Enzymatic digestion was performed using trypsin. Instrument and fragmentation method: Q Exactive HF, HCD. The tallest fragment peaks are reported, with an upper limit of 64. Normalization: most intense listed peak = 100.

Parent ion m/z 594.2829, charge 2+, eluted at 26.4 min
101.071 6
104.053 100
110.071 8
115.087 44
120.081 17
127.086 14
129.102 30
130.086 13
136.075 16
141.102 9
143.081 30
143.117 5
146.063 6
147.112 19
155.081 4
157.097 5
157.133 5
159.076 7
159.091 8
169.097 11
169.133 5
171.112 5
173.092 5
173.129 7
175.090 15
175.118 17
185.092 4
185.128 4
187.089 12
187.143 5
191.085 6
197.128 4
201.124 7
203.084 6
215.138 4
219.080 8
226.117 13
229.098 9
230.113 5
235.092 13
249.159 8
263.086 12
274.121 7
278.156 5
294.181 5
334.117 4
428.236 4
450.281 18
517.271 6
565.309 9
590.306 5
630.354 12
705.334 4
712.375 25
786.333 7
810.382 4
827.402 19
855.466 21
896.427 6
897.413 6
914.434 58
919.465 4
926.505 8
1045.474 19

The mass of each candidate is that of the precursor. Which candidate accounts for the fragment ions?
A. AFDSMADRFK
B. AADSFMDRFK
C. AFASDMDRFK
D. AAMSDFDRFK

It's D: AAMSDFDRFK.

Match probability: 90%
Fragment assignments:
- 147.112: y1
- 294.181: y2
- 450.281: y3
- 565.309: y4
- 712.375: y5
- 827.402: y6
- 914.434: y7
- 1045.474: y8
- 143.081: b2
- 274.121: b3
- 129.102: y1-H2O
- 130.086: y1-NH3
- 810.382: y6-NH3
- 896.427: y7-H2O
- 897.413: y7-NH3
- 115.087: a2
- 175.090: int AM-CO
- 191.085: int MS-CO
- 203.084: int AM
- 219.080: int MS
- 104.053: Imm-M
- 120.081: Imm-F